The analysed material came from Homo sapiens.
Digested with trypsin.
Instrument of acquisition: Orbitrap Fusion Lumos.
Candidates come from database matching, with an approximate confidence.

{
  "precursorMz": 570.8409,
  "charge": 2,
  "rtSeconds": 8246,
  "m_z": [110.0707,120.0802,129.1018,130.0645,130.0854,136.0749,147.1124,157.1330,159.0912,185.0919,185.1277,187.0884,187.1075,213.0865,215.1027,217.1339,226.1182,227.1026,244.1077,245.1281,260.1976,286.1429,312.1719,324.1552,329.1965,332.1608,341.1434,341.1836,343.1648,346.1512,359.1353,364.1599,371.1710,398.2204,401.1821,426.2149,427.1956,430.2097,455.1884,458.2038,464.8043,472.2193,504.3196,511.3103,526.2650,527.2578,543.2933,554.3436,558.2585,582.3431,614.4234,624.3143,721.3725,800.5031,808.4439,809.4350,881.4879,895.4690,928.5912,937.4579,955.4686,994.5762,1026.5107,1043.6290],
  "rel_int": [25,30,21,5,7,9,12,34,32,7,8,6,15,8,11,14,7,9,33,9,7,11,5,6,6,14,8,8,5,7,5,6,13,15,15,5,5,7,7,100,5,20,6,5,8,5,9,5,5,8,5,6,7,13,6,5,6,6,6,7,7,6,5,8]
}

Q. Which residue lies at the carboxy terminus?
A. That is lysine (K).

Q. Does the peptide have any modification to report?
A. The answer is no.

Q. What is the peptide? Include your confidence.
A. PDKWIQLLK - 99%

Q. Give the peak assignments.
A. 147.1124 [y1+] | 260.1976 [y2+] | 614.4234 [y5+] | 800.5031 [y6+] | 928.5912 [y7+] | 464.8043 [y7++] | 1043.6290 [y8+] | 213.0865 [b2+] | 341.1836 [b3+] | 527.2578 [b4+] | 881.4879 [b7+] | 994.5762 [b8+] | 129.1018 [y1-H2O+] | 130.0854 [y1-NH3+] | 324.1552 [b3-NH3+] | 185.0919 [a2+] | 159.0912 [imm W]

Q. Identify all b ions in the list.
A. b2, b3, b4, b7 and b8.